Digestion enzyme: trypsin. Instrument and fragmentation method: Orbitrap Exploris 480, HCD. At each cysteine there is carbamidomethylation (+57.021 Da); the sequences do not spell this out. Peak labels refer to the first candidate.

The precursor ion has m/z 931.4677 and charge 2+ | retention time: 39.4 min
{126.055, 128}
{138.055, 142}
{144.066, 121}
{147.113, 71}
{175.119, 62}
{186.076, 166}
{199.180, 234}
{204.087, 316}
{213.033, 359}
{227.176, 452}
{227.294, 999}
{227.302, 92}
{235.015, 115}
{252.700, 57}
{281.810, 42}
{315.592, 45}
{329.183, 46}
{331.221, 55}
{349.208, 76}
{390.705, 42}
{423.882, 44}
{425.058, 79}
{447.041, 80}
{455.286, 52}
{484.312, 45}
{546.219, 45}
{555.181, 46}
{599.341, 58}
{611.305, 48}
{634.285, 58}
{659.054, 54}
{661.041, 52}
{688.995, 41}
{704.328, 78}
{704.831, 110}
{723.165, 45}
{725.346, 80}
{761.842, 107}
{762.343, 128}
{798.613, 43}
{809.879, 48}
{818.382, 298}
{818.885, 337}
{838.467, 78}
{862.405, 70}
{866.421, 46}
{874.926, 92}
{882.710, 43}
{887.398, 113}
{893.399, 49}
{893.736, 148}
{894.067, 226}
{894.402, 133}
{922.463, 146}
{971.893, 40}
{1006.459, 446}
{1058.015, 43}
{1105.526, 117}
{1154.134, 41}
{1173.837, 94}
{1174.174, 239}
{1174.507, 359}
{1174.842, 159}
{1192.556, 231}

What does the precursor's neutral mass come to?
The m/z less the proton mass (1.00728), all multiplied by 2, is 1860.921 Da.

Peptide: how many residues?
18 amino acid residues.

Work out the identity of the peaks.
b2 (227.18) | y9 (1006.46) | y16²⁺ 13C (818.89) | y16²⁺ (818.38) | a2 (199.18) | y11 (1192.56) | precursor-H2O²⁺ (922.46) | y15²⁺ 13C (762.34) | y10 (1105.53) | y14²⁺ 13C (704.83) | y15²⁺ (761.84) | y17²⁺ (874.93) | y6 (725.35) | b9-H2O (838.47) | y14²⁺ (704.33) | y3 (349.21) | y1 (147.11) | y7 (862.41) | b6 (599.34) | b4 (455.29) | y5 (611.31)

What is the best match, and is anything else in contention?
ILLDGSASVGSHNFDTTK [99%]